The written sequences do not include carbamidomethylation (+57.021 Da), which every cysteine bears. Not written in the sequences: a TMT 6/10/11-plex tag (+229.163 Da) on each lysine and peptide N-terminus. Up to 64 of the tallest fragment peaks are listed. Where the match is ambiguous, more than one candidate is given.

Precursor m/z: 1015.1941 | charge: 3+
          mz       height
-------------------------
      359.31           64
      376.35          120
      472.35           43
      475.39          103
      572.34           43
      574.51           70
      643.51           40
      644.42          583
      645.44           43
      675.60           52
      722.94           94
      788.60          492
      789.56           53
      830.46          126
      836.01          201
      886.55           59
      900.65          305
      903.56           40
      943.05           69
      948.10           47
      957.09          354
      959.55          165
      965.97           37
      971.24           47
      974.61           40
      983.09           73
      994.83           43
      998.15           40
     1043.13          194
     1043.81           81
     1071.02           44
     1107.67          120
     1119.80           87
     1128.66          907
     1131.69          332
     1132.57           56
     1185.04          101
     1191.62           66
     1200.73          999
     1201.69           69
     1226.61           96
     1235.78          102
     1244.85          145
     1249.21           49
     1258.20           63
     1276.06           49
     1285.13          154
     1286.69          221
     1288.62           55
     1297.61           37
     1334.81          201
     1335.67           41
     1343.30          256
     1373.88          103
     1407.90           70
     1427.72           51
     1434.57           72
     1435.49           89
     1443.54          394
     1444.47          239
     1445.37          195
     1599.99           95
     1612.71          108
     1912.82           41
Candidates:
1. EIGDGEEGSGQRPEEIPMDLTVVK (confidence 0.99)
PTMs: only the fixed ones; Calculated monoisotopic mass: 3042.5585 Da; Bonds covered: 18 of 23; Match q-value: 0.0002; Source protein: Box C/D snoRNA protein 1 (ZNHIT6, Q9NWK9); Precursor neutral mass: 3042.560 Da; Stretches of unproven order: G5-E6, G8-S9, G10-Q11, P13-E14, P17-M18
Matched peaks:
* 376.35 = y1 +K
* 475.39 = y2 +V
* 574.51 = y3 +V
* 675.60 = y4 +T
* 788.60 = y5 +L
* 903.56 = y6 +D
* 1131.69 = y8 +PM
* 1244.85 = y9 +I
* 1373.88 = y10 +E
* 1599.99 = y12 +PE
* 971.24 = y15++ +GQR
* 1043.13 = y17++ +GS
* 1107.67 = y18++ +E
* 1200.73 = y20++ +GE
* 1258.20 = y21++ +D
* 1286.69 = y22++ +G
* 1343.30 = y23++ +I
* 472.35 = b2 +EI
* 644.42 = b4 +GD
* 830.46 = b6 +GE
* 959.55 = b7 +E
* 1288.62 = b11
* 722.94 = b12++ +R
* 836.01 = b14++ +PE
* 900.65 = b15++ +E
* 957.09 = b16++ +I
* 1071.02 = b18++ +PM
* 1128.66 = b19++ +D
* 1185.04 = b20++ +L
* 1235.78 = b21++ +T
* 1285.13 = b22++ +V
* 1334.81 = b23++ +V
* 886.55 = y6-NH3
* 1249.21 = y21-H2O++
* 1427.72 = b12-NH3
* 948.10 = b16-H2O++
* 1119.80 = b19-H2O++
* 1226.61 = b21-H2O++
* 645.44 = b4 iso1
* 789.56 = y5 iso1

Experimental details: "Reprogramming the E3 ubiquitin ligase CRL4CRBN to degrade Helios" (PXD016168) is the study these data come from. Sample: Homo sapiens. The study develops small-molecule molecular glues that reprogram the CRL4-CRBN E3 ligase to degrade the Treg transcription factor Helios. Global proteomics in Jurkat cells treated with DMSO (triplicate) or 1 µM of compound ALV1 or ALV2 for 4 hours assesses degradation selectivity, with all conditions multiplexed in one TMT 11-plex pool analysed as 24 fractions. Sample details: run type: fraction series; strain: Jurkat; material: cells; health: T-cell acute lymphoblastic leukemia cell line; time: 4 hours; tmt channels: vehicle (DMSO) x3, ALV1 1 µM, ALV2 1 µM; fraction: 24. The digesting enzyme was trypsin. Acquisition details: instrument Orbitrap Fusion Lumos, fragmentation CID. Fragment tolerance: 0.5 m/z.